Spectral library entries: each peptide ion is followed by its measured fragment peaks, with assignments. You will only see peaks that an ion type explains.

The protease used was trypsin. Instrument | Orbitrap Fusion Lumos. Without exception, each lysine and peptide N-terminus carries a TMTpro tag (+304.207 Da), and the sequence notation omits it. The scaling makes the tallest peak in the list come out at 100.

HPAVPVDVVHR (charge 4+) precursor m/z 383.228
110.071 13 immonium H
141.102 8 PA-CO internal
156.592 5 y2²⁺
169.097 20 PA internal
169.133 13 VP-CO internal
175.119 30 y1
197.129 7 VP internal
221.641 6 b1²⁺
268.165 11 PAV internal
270.167 18 b2²⁺
295.151 11 y2-NH3
305.214 9 tag ion
305.685 98 b3²⁺
312.155 38 PVD internal
312.178 49 y2
355.220 100 b4²⁺
365.217 6 PAVP internal
403.746 7 b5²⁺
411.248 61 y3
414.279 25 a1
442.274 90 b1
453.281 3 b6²⁺
464.287 2 PAVPV internal
510.315 25 y4
510.793 11 b7²⁺
539.324 2 b2
579.313 7 PAVPVD internal
582.368 3 a3
607.329 2 y5-H2O
608.313 4 y5-NH3
610.364 16 b3
625.341 46 y5
681.438 7 a4
706.399 1 y6-H2O
709.432 25 b4
724.410 14 y6
821.462 17 y7
P(correct): 99%

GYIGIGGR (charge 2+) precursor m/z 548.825
175.119 97 y1
215.114 27 y2-NH3
232.140 14 y2
272.135 37 y3-NH3
289.162 13 y3
305.215 39 tag ion
362.236 16 b1
385.220 12 y4-NH3
402.247 10 y4
442.240 19 y5-NH3
459.267 24 y5
497.306 16 a2
525.300 47 b2
539.819 23 precursor-H2O²⁺
638.384 35 b3
695.405 100 b4
735.416 17 y7
780.496 17 a5
808.491 28 b5
P(correct): 99%

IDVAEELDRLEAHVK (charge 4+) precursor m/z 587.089
110.071 43 immonium H
305.216 8 tag ion
344.227 11 y3²⁺
379.746 18 y4²⁺
451.319 85 y1
533.326 40 b2
550.388 46 y2
632.393 26 b3
692.914 9 y9²⁺
703.425 11 b4
729.913 8 b10²⁺
757.438 20 y10²⁺
794.428 78 b11²⁺
820.940 8 b12-H2O²⁺
821.957 20 y11²⁺
829.946 100 b12²⁺
857.478 18 y12²⁺
898.474 10 b13²⁺
964.518 9 y14²⁺
P(correct): 99%

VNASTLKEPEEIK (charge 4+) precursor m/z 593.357
187.143 4 TL-CO internal
199.107 13 EP-CO internal
209.092 3 EP-H2O internal
215.138 3 TL internal
227.102 21 EP internal
259.092 4 EE internal
305.213 42 tag ion
338.133 6 EPE-H2O internal
356.144 25 EPE internal
404.282 24 b1
451.319 100 y1
460.273 23 y5²⁺
518.324 54 b2
546.391 9 y2-H2O
561.367 7 a3
562.350 27 KE internal
564.402 43 y2
589.361 43 b3
647.439 9 TLK internal
658.382 24 b4-H2O
661.916 38 b7²⁺
675.436 19 y3-H2O
676.388 17 b4
693.444 36 y3
726.437 55 b8²⁺
740.945 13 y7²⁺
759.429 35 b5-H2O
777.438 32 b5
804.477 6 y4-H2O
822.487 18 y4
839.487 3 b10²⁺
890.521 6 b6
901.526 3 y5-H2O
904.005 3 b11²⁺
919.540 48 y5
1030.573 6 y6-H2O
1048.582 6 y6
P(correct): 99%